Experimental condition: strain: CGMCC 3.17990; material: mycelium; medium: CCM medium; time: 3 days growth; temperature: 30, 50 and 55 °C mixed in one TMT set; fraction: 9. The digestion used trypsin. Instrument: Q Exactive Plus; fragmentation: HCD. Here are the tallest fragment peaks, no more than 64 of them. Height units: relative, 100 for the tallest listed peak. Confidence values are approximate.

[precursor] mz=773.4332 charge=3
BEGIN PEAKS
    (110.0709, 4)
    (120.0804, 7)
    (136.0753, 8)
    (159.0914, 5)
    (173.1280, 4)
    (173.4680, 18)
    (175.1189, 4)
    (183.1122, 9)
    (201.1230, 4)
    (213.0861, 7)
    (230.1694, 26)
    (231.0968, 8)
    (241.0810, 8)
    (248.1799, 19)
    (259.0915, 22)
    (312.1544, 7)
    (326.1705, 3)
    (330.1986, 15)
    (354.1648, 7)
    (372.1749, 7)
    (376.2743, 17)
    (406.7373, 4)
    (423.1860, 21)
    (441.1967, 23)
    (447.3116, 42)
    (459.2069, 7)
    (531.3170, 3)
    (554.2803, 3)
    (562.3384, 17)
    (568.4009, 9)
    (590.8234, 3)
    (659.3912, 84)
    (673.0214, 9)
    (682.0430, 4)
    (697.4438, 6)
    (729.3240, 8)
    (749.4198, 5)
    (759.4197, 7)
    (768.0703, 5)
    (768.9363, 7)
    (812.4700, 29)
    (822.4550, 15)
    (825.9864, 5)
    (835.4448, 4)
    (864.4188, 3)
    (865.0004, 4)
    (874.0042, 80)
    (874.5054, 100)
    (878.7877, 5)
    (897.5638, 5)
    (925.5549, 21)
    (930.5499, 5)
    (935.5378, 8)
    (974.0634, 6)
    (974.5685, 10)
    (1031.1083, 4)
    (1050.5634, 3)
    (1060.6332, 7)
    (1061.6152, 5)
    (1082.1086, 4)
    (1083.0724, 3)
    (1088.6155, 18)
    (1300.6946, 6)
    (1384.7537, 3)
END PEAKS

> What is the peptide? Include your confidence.
1. EELSIPLK(+229.16)EDLYPDAK(+229.16) (confident)

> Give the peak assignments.
* 874.5054 = y11^2+i
* 659.3912 = y4
* 874.0042 = y11^2
* 447.3116 = y2
* 812.4700 = int. PLK(+229.16)ED
* 230.1694 = cleaved tag
* 441.1967 = b4-18
* 259.0915 = b2
* 925.5549 = int. PLK(+229.16)EDL
* 376.2743 = y1
* 562.3384 = y3
* 822.4550 = y5
* 330.1986 = y4^2
* 974.5685 = y13^2+i
* 183.1122 = int. LS-18
* 568.4009 = int. PLK(+229.16)
* 136.0753 = imm. Y
* 935.5378 = y6
* 231.0968 = a2
* 241.0810 = b2-18
* 459.2069 = b4
* 354.1648 = b3-18
* 768.9363 = y9^2
* 213.0861 = int. PD
* 372.1749 = b3
* 974.0634 = y13^2
* 697.4438 = int. PLK(+229.16)E
* 930.5499 = y12^2
* 173.1280 = int. LS-28
* 201.1230 = int. LS
* 865.0004 = y11-18^2
* 554.2803 = b5-18
* 1050.5634 = y7